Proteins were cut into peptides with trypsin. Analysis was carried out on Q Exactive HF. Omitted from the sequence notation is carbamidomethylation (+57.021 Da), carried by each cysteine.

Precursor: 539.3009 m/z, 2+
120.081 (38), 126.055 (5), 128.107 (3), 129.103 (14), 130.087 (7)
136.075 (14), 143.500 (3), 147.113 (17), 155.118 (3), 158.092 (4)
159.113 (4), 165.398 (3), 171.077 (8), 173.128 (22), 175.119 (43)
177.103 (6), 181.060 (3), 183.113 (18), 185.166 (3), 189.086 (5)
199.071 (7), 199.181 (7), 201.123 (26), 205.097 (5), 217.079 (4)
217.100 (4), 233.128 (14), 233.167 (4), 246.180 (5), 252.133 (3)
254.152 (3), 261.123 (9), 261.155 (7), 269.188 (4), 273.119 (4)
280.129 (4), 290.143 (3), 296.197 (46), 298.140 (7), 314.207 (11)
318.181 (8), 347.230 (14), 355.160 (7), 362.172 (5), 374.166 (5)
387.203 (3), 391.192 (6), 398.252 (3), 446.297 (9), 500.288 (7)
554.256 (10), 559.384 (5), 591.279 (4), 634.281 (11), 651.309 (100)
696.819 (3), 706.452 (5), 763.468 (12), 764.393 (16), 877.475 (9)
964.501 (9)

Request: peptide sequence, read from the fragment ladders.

The precursor, m/z 539.3009 with charge state 2+, has neutral mass 1076.587 Da.

y ladder as read from the C-terminus, with water plus a proton (19.018) as the base:
y1 175.119: +156.101 = R
y2 290.143: +115.024 = D
y3 391.192: +101.049 = T
y4 554.256: +163.064 = Y
y5 651.309: +97.053 = P
y6 764.393: +113.084 = L/I
y7 877.475: +113.082 = L/I
y8 964.501: +87.026 = S
Remaining mass between the last y ion and MH+: 113.09 = L/I

Stepping through the b ions from the N-terminus, beginning from a proton (1.007):
b2 201.123: +200.116 = maybe L/I + S, or T + V; order not shown
b3 314.207: +113.084 = L/I

The matched peptide reads LSLLPYTDR and has a calculated mass of 1076.587 Da. Caveat: nothing in these steps tells L from I.

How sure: 0.99
Matched peaks: y1 = 175.119 | y2 = 290.143 | y3 = 391.192 | y4 = 554.256 | y5 = 651.309 | y6 = 764.393 | y7 = 877.475 | y8 = 964.501 | b2 = 201.123 | b3 = 314.207 | y1-NH3 = 158.092 | y2-NH3 = 273.119 | y3-NH3 = 374.166 | y5-NH3 = 634.281 | b2-H2O = 183.113 | b3-H2O = 296.197 | a2 = 173.128 | internal-TD-CO = 189.086 | internal-TD-H2O = 199.071 | internal-TD = 217.079 | internal-PY-CO = 233.128 | internal-PY = 261.123 | internal-PYT = 362.172 | immonium Y = 136.075